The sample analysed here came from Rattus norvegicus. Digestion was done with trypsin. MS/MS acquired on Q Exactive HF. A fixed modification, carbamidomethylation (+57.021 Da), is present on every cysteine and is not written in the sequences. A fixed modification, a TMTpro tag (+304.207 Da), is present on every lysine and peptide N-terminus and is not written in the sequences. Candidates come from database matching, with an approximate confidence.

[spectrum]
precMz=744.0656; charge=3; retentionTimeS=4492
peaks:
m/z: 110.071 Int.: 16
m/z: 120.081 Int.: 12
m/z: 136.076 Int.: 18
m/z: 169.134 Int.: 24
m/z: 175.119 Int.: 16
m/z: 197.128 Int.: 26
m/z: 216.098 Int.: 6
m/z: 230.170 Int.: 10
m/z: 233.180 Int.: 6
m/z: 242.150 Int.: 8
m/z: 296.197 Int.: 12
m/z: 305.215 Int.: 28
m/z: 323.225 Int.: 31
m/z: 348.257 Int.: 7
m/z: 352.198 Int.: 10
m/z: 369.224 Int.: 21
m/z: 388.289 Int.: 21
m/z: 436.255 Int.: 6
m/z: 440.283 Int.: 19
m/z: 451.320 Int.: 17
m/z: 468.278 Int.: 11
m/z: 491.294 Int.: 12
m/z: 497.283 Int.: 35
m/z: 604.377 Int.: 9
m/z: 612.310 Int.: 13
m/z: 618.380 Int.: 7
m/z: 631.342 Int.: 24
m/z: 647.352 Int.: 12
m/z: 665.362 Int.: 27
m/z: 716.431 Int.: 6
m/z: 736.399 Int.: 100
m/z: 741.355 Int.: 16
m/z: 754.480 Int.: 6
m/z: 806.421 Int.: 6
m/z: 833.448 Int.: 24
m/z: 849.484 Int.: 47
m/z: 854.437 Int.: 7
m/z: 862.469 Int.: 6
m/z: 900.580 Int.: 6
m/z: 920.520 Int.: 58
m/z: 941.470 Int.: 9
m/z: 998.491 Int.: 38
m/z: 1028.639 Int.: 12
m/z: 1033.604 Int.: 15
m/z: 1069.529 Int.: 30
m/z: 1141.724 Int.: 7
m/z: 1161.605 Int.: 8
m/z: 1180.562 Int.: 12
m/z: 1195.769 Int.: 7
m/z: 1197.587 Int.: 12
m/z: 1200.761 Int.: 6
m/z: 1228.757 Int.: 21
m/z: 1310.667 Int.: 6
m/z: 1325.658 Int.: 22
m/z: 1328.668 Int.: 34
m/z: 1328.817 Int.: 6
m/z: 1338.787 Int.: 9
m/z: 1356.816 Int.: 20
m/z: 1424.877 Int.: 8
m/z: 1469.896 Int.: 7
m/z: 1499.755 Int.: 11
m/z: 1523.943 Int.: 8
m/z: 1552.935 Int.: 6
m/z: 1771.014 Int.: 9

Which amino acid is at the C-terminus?
R = arginine.

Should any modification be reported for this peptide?
No, none.

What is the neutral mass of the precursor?
2229.175 Da, obtained as 3 × (m/z − 1.00728).

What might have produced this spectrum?
MTQALALQAGSLEDGAPPR
Est. probability: 0.99

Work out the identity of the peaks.
175.119: y1+ | 216.098: internal AGS | 242.150: internal LQ | 305.215: cleaved tag | 352.198: y3-NH3+ | 369.224: y3+ | 436.255: b1+ | 497.283: y5+ | 612.310: y6+ | 647.352: b3-H2O+ | 665.362: b3+ | 736.399: b4+ | 741.355: y7+ | 849.484: b5+ | 854.437: y8+ | 920.520: b6+ | 941.470: y9+ | 998.491: y10+ | 1033.604: b7+ | 1069.529: y11+ | 1180.562: y12-NH3+ | 1197.587: y12+ | 1310.667: y13+

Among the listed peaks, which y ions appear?
y1, y3, y5, y6, y7, y8, y9, y10, y11, y12 and y13.

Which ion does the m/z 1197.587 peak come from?
m/z 1197.587 is y12+: the last 12 residues (QAGSLEDGAPPR), charge 1+.

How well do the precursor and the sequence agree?
By calculation the m/z is 744.0655, which means an error of +0.1 ppm.

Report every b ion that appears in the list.
b1, b3, b4, b5, b6 and b7.